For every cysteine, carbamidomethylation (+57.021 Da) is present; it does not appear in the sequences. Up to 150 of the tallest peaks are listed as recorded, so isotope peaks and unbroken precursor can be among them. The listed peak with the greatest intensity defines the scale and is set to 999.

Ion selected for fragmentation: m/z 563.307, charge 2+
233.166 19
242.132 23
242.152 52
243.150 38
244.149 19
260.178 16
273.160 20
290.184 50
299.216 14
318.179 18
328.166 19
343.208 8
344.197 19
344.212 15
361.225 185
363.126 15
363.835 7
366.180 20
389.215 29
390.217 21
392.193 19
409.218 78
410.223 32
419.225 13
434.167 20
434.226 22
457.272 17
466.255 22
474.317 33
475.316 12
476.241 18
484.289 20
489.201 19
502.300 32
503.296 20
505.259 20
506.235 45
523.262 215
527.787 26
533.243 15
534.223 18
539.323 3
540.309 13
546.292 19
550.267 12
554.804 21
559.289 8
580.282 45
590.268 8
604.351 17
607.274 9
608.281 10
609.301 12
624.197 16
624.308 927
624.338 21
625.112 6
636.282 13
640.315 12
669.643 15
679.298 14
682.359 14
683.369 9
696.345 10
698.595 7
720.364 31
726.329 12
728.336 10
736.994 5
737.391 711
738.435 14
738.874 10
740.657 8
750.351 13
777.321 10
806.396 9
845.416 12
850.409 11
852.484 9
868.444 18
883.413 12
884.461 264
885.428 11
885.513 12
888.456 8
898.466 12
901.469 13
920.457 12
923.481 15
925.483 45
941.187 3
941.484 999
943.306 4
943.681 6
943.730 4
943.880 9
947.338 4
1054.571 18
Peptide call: ALGFITNYAR
P(correct): 0.99
Modified residues: none | Chemical formula: C52H80N14O14 | Calculated mass: 1124.5978 Da | Share of listed intensity explained: 77% | Bonds covered: 7 of 9 | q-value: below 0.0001 | Observed mass: 1124.599 Da
Labelled peaks: 242.152 = b(3), 318.179 = internal LGF, 361.225 = a(4), 389.215 = b(4), 392.193 = y(3)-NH3, 409.218 = y(3), 410.223 = y(3) 13C, 419.225 = internal GFIT, 434.226 = y(7)-NH3(2+), 484.289 = b(5)-H2O, 502.300 = b(5), 506.235 = y(4)-NH3, 523.262 = y(4), 527.787 = y(9)(2+), 607.274 = y(5)-NH3, 624.308 = y(5), 720.364 = y(6)-NH3, 737.391 = y(6), 884.461 = y(7), 923.481 = y(8)-H2O, 941.484 = y(8), 1054.571 = y(9)

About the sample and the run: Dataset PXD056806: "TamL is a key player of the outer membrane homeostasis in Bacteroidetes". The sample is from Flavobacterium johnsoniae. Proteins were proteolysed with trypsin. Data were collected on timsTOF Pro.